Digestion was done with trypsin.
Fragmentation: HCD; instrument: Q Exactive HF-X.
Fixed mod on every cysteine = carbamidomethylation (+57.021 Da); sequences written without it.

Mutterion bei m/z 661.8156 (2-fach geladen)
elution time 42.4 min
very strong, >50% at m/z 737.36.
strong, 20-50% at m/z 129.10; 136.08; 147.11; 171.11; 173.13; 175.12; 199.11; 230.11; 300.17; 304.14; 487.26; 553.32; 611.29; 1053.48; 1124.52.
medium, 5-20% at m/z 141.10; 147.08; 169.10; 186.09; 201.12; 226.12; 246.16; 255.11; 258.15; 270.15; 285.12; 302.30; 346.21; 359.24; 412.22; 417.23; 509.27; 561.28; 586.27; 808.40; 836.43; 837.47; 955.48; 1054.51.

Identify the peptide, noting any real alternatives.
TPAGCVPMYAQK
Est. probability: 99%

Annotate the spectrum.
129.10 is y1-18 | 136.08 is immonium Y | 141.10 is int. PA-28 | 147.11 is y1 | 169.10 is int. PA | 171.11 is a2 | 199.11 is b2 | 226.12 is int. PAG | 258.15 is y2-17 | 270.15 is b3 | 346.21 is y3 | 509.27 is y4 | 586.27 is b6 | 611.29 is y11^2 | 737.36 is y6 | 836.43 is y7 | 1053.48 is y9 | 1124.52 is y10

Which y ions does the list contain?
y1, y3, y4, y6, y7, y9, y10 and y11.

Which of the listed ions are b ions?
b2, b3 and b6.

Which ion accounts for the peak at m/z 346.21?
The peak at m/z 346.21 is y3: the last 3 residues (AQK), charge 1+.

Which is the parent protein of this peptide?
Cytochrome c oxidase, subunit VIa/COX13 (A0A0F7SHP4), residues 30 to 41.